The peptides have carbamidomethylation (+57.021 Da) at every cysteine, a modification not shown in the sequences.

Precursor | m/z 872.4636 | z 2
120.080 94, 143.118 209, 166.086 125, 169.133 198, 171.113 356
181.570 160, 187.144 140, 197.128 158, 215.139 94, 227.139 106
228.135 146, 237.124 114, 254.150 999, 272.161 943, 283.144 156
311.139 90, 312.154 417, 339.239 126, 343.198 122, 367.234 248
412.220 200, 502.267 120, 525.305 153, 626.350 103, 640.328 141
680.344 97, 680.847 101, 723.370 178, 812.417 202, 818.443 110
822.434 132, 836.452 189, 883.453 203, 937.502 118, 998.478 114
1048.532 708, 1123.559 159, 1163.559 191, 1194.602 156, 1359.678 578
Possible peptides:
1. GITLPVDPEGKITGEAF (near certain, 99%)
Chemical formula: C79H126N18O26
Error: +2.1 ppm
Share of listed intensity explained: 71%
Backbone bonds with an ion: 8 of 16
Explained peaks: y1 166.086; y2 237.124; y8 822.434; y10 1048.532; y11 1163.559; y13 1359.678; y13(2+) 680.344; b2 171.113; b3 272.161; b3-H2O 254.150; b4-H2O 367.234; a2 143.118; PV-CO internal 169.133; IT-CO internal 187.144; PV internal 197.128; IT internal 215.139; PVD internal 312.154; PEGK internal 412.220; PEGKI internal 525.305; PEGKIT internal 626.350; immonium F 120.080; y13(2+) isotope 680.847

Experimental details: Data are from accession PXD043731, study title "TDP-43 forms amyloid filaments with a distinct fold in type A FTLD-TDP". Sample origin: Homo sapiens. The digest was prepared with chymotrypsin. The instrument in this experiment was Orbitrap Eclipse; ions were fragmented by HCD.